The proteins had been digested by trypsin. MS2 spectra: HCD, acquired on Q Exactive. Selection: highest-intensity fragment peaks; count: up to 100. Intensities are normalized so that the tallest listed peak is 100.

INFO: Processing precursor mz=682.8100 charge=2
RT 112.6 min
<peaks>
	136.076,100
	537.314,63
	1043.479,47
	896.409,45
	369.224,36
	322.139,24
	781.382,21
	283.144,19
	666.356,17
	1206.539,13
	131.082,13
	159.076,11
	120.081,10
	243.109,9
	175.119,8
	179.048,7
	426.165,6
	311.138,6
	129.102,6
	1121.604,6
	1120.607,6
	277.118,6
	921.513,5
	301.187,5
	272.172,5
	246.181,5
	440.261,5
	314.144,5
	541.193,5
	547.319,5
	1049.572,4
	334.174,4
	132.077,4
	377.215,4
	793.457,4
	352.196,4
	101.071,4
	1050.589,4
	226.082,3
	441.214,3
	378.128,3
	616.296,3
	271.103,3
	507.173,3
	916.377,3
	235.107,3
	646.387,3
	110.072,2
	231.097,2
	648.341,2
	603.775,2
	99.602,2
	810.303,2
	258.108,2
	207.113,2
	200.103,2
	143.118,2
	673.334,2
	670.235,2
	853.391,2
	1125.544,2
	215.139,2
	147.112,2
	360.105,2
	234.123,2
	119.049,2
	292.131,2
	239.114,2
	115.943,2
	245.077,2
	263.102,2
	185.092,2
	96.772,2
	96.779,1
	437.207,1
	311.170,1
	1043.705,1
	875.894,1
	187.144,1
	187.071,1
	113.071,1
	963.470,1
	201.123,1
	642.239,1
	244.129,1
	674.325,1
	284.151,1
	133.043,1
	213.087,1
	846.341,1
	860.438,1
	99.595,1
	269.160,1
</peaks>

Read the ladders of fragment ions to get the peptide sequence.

The neutral mass calculated from the precursor m/z 682.8100 and charge 2+ is 1363.605 Da.

Start at 19.018 (water plus a proton) and follow the y series from the C-terminus:
y1 175.119: +156.101 = R
y2 272.172: +97.053 = P
y3 369.224: +97.052 = P
y4 440.261: +71.037 = A
y5 537.314: +97.053 = P
y6 666.356: +129.042 = E
y7 781.382: +115.026 = D
y8 896.409: +115.027 = D
y9 1043.479: +147.070 = F
y10 1206.539: +163.060 = Y
Taking the last y ion from MH+ leaves 158.07 = possibly A + S, or G + T

b series, read from the N-terminus, starting from a proton (1.007):
b2 159.076: +158.069 = possibly A + S, or G + T
b3 322.139: +163.063 = Y

Combined: {158.069}YFDDEPAPPR. These steps give only the mass of each gap.

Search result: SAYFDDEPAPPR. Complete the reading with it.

SA accounts for the 158.069 gap (calc. 158.069).
The peptide's calculated mass is 1363.604 Da.

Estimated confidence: confident
Matched peaks: F immonium 120.081 | a2 131.082 | Y immonium 136.076 | b2 159.076 | y1 175.119 | int. AY-CO 207.113 | int. AY 235.107 | int. DE 245.077 | int. FD 263.102 | y2 272.172 | int. YF-CO 283.144 | int. YF 311.138 | b3 322.139 | y3-NH3 352.196 | int. DDE 360.105 | y3 369.224 | int. FDD 378.128 | int. YFD 426.165 | y4 440.261 | int. FDDE 507.173 | y5 537.314 | int. YFDD 541.193 | y10++ 603.775 | y6-H2O 648.341 | y6 666.356 | y7 781.382 | y8 896.409 | y9 1043.479 | y10 1206.539